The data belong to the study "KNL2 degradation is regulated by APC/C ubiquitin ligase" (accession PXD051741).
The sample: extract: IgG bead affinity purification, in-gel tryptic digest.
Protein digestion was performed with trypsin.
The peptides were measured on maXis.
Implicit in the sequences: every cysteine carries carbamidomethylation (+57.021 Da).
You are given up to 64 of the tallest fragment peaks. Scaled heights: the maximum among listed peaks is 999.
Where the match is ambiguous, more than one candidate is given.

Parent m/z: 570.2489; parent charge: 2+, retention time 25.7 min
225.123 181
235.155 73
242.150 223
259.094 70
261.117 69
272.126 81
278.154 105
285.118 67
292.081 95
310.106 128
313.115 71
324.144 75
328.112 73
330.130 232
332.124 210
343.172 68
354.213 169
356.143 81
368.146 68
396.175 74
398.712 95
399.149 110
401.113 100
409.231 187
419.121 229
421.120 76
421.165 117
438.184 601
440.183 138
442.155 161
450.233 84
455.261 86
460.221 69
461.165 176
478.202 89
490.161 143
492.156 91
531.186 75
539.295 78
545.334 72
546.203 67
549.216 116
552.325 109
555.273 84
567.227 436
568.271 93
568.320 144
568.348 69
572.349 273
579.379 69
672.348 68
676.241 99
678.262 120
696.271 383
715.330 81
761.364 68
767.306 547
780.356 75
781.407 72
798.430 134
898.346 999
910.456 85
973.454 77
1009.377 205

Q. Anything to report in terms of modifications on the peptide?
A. No, nothing to report.

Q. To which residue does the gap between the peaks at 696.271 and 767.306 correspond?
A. The residue mass of alanine (A) is 71.037, which matches the gap of 71.035.

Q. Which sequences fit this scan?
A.
- LQMAEECMK - firm, 99%

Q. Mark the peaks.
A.
- 278.154: y2
- 438.184: y3
- 567.227: y4
- 696.271: y5
- 767.306: y6
- 898.346: y7
- 242.150: b2
- 549.216: y4-H2O
- 678.262: y5-H2O
- 1009.377: y8-NH3
- 225.123: b2-NH3
- 259.094: int(EE)
- 292.081: int(CM)
- 330.130: int(AEE)
- 401.113: int(EEC-H2O)
- 419.121: int(EEC)
- 421.120: int(ECM)
- 490.161: int(AEEC)